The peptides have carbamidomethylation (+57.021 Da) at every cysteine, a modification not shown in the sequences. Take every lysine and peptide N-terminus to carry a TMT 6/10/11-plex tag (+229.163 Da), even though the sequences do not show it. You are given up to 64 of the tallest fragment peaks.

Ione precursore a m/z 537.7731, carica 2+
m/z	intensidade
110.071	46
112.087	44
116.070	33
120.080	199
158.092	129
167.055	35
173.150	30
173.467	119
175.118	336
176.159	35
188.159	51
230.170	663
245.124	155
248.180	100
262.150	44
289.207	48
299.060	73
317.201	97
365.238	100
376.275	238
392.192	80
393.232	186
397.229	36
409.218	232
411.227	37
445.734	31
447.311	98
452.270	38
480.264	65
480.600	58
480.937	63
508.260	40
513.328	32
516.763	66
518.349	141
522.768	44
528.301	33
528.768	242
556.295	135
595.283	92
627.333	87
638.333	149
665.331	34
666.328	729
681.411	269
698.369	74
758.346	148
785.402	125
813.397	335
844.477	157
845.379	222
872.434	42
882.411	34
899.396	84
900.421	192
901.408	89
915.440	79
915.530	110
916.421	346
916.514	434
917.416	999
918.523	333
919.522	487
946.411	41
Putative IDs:
  SYGEFSR	90%
Monoisotopic mass: 1073.5345 Da; Matched intensity: 42%; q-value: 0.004; Precursor neutral mass: 1073.532 Da
Interpreted peaks: imm(R-NH3) 112.087; imm(F) 120.080; y1-NH3 158.092; y1 175.118; intact tag 230.170; y2-NH3 245.124; y2 262.150; a1 289.207; b1 317.201; y3-NH3 392.192; y3 409.218; a2 452.270; b2 480.264; parent-H2O++ 528.768; y5 595.283; a4 638.333; b4 666.328; y6 758.346; a5 785.402; b5 813.397; a6 872.434; b6-H2O 882.411; b6 900.421

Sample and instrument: The sample comes from Thermochaetoides thermophila. Recorded for this sample: strain: CGMCC 3.17990; material: mycelium; medium: CCM medium; time: 3 days growth; temperature: 30, 50 and 55 °C mixed in one TMT set; fraction: 17. Cleaved with trypsin. Fragmentation by HCD; spectra measured on Q Exactive Plus.